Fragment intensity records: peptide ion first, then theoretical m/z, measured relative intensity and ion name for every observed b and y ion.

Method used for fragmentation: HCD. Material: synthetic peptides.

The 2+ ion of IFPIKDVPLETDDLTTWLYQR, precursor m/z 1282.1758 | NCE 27
175.119 = 2 (y1); 261.160 = 3 (b2); 358.213 = 3 (b3); 579.325 = 3 (y4); 714.419 = 14 (b6); 765.404 = 2 (y5); 813.487 = 50 (b7); 866.452 = 3 (y6); 1047.031 = 13 (y17 2+); 1080.584 = 8 (y8)
1152.099 = 100 (y19 2+); 1195.611 = 8 (y9); 1225.634 = 13 (y20 2+); 1411.685 = 9 (y11); 1483.768 = 3 (b13); 1540.728 = 2 (y12); 1750.865 = 35 (y14); 1964.960 = 3 (y16)

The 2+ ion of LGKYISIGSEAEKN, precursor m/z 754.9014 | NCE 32
133.061 = 5 (y1); 171.113 = 3 (b2); 261.156 = 40 (y2); 299.208 = 36 (b3); 390.198 = 12 (y3); 461.235 = 15 (y4); 462.271 = 100 (b4); 524.787 = 1 (b10 2+); 575.355 = 44 (b5); 590.278 = 6 (y5)
662.387 = 16 (b6); 669.849 = 13 (y12 2+); 677.310 = 9 (y6); 688.875 = 3 (b13 2+); 698.359 = 13 (y13 2+); 734.332 = 46 (y7); 775.471 = 13 (b7); 832.493 = 3 (b8); 847.416 = 19 (y8); 919.525 = 3 (b9)
934.448 = 74 (y9); 1047.532 = 43 (y10); 1119.604 = 6 (b11); 1210.595 = 33 (y11); 1248.647 = 10 (b12); 1395.711 = 1 (y13)

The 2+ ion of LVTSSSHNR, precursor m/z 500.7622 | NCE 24
175.119 = 2 (y1); 213.160 = 33 (b2); 289.162 = 4 (y2); 300.646 = 2 (y5 2+); 314.207 = 7 (b3); 344.162 = 4 (y6 2+); 394.686 = 70 (y7 2+); 401.239 = 1 (b4); 426.221 = 4 (y3); 444.220 = 15 (y8 2+)
513.253 = 6 (y4); 600.285 = 12 (y5); 687.317 = 21 (y6); 712.362 = 1 (b7); 788.365 = 100 (y7); 826.405 = 1 (b8); 887.433 = 5 (y8)

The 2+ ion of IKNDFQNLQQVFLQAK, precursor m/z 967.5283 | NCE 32
147.113 = 19 (y1); 218.150 = 54 (y2); 242.186 = 33 (b2); 346.208 = 58 (y3); 356.229 = 20 (b3); 459.293 = 68 (y4); 471.256 = 35 (b4); 487.259 = 2 (b8 2+); 551.288 = 4 (b9 2+); 606.361 = 100 (y5)
615.317 = 21 (b10 2+); 618.325 = 16 (b5); 664.852 = 12 (b11 2+); 705.429 = 37 (y6); 738.386 = 7 (b12 2+); 746.383 = 21 (b6); 794.928 = 3 (b13 2+); 833.488 = 33 (y7); 858.957 = 3 (b14 2+); 860.426 = 22 (b7)
894.476 = 5 (b15 2+); 910.986 = 27 (y15 2+); 961.547 = 43 (y8); 973.510 = 21 (b8); 1074.631 = 35 (y9); 1101.569 = 16 (b9); 1188.674 = 46 (y10); 1229.627 = 15 (b10); 1316.732 = 24 (y11); 1328.696 = 20 (b11)
1463.801 = 19 (y12); 1475.764 = 13 (b12); 1578.828 = 13 (y13); 1588.848 = 9 (b13); 1692.870 = 20 (y14); 1716.907 = 4 (b14)

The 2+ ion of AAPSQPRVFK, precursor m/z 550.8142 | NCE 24
143.081 = 2 (b2); 147.113 = 4 (y1); 240.134 = 1 (b3); 294.181 = 1 (y2); 455.225 = 3 (b5); 479.777 = 100 (y8 2+); 515.296 = 4 (y9 2+); 646.404 = 8 (y5); 774.462 = 1 (y6); 861.494 = 3 (y7)
954.516 = 1 (b9); 958.547 = 8 (y8)

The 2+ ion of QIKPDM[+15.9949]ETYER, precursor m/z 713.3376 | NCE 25
175.119 = 8 (y1); 242.150 = 17 (b2); 370.245 = 5 (b3); 528.719 = 7 (y8 2+); 568.273 = 3 (y4); 582.325 = 2 (b5); 592.766 = 60 (y9 2+); 649.308 = 3 (y10 2+); 697.315 = 4 (y5); 844.351 = 12 (y6)
1056.430 = 100 (y8); 1184.525 = 20 (y9); 1251.556 = 3 (b10)

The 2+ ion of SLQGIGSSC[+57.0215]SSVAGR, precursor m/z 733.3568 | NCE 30
175.119 = 2 (y1); 201.123 = 9 (b2); 232.140 = 6 (y2); 303.178 = 9 (y3); 329.182 = 7 (b3); 386.203 = 23 (b4); 402.246 = 2 (y4); 484.217 = 1 (y10 2+); 489.278 = 4 (y5); 499.287 = 4 (b5)
540.759 = 1 (y11 2+); 556.309 = 1 (b6); 576.310 = 7 (y6); 633.299 = 9 (y13 2+); 736.341 = 9 (y7); 823.373 = 15 (y8); 890.404 = 1 (b9); 910.405 = 17 (y9); 967.426 = 100 (y10); 1080.510 = 11 (y11)
1137.532 = 41 (y12); 1265.590 = 6 (y13)

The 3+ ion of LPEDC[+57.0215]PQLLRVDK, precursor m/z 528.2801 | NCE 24
147.113 = 4 (y1); 211.144 = 7 (b2); 340.187 = 1 (b3); 372.242 = 1 (y6 2+); 455.214 = 3 (b4); 484.798 = 7 (y8 2+); 517.309 = 3 (y4); 564.813 = 12 (y9 2+); 611.816 = 1 (b10 2+); 615.244 = 3 (b5)
622.327 = 15 (y10 2+); 630.393 = 5 (y5); 686.848 = 51 (y11 2+); 718.864 = 7 (b12 2+); 735.375 = 100 (y12 2+); 743.477 = 3 (y6); 840.356 = 1 (b7); 968.589 = 2 (y8)

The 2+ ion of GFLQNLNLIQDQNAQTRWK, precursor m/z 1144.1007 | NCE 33
205.097 = 21 (b2); 318.181 = 14 (b3); 560.283 = 12 (b5); 590.341 = 18 (y4); 673.367 = 15 (b6); 718.399 = 10 (y5); 789.437 = 13 (y6); 900.494 = 17 (b8); 903.480 = 17 (y7); 921.484 = 12 (y15 2+)
985.514 = 13 (y16 2+); 1031.538 = 61 (y8); 1042.056 = 8 (y17 2+); 1146.565 = 41 (y9); 1274.624 = 100 (y10); 1387.708 = 78 (y11); 1500.792 = 40 (y12); 1614.835 = 61 (y13); 1727.919 = 17 (y14); 1841.962 = 25 (y15)

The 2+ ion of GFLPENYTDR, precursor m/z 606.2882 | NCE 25
175.119 = 2 (y1); 205.097 = 26 (b2); 290.146 = 1 (y2); 318.181 = 12 (b3); 391.194 = 1 (y3); 399.175 = 1 (y6 2+); 415.234 = 1 (b4); 447.701 = 100 (y7 2+); 504.243 = 24 (y8 2+); 544.277 = 1 (b5)
554.257 = 2 (y4); 577.777 = 1 (y9 2+); 658.320 = 1 (b6); 668.300 = 6 (y5); 797.342 = 4 (y6); 821.383 = 1 (b7); 894.395 = 76 (y7); 1007.479 = 3 (y8)

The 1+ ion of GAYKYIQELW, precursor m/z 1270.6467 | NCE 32
205.097 = 5 (y1); 292.129 = 22 (b3); 420.224 = 32 (b4); 575.282 = 5 (y4); 583.287 = 100 (b5); 696.372 = 71 (b6); 824.430 = 22 (b7); 953.473 = 32 (b8); 979.525 = 8 (y7); 1066.557 = 28 (b9)

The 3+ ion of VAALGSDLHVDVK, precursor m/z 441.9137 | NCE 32
147.113 = 40 (y1); 171.113 = 95 (b2); 242.150 = 34 (b3); 246.181 = 100 (y2); 299.171 = 3 (y5 2+); 355.234 = 1 (b4); 355.713 = 5 (y6 2+); 361.208 = 16 (y3); 413.227 = 3 (y7 2+); 456.743 = 7 (y8 2+)
460.277 = 18 (y4); 485.254 = 28 (y9 2+); 541.796 = 18 (y10 2+); 577.314 = 6 (y11 2+); 597.336 = 25 (y5); 612.833 = 2 (y12 2+); 614.314 = 1 (b7); 710.420 = 15 (y6); 825.446 = 9 (y7); 864.457 = 1 (b9)
912.479 = 11 (y8); 969.500 = 52 (y9); 1078.553 = 1 (b11); 1082.584 = 6 (y10); 1153.621 = 1 (y11)

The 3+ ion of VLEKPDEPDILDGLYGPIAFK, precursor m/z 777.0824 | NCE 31
147.113 = 16 (y1); 213.160 = 80 (b2); 288.181 = 3 (y5 2+); 294.181 = 25 (y2); 342.202 = 5 (b3); 365.218 = 33 (y3); 398.224 = 4 (y7 2+); 470.297 = 2 (b4); 478.302 = 2 (y4); 540.790 = 1 (y10 2+)
568.795 = 6 (b10 2+); 575.355 = 25 (y5); 625.337 = 2 (b11 2+); 632.377 = 81 (y6); 682.851 = 3 (b12 2+); 711.362 = 6 (b13 2+); 767.904 = 2 (b14 2+); 795.440 = 100 (y7); 908.524 = 10 (y8); 926.472 = 2 (b17 2+)
965.545 = 34 (y9); 1023.499 = 3 (b9); 1059.044 = 11 (y19 2+); 1080.572 = 27 (y10); 1136.583 = 18 (b10); 1193.656 = 5 (y11); 1364.694 = 3 (b12); 1421.716 = 11 (b13); 1534.800 = 3 (b14)

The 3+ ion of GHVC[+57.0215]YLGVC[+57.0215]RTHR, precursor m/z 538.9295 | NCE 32
175.119 = 23 (y1); 195.088 = 57 (b2); 294.156 = 14 (b3); 454.187 = 4 (b4); 499.769 = 6 (y8 2+); 581.301 = 8 (y9 2+); 652.305 = 3 (b11 2+); 661.316 = 61 (y10 2+); 710.850 = 100 (y11 2+); 729.357 = 3 (y5)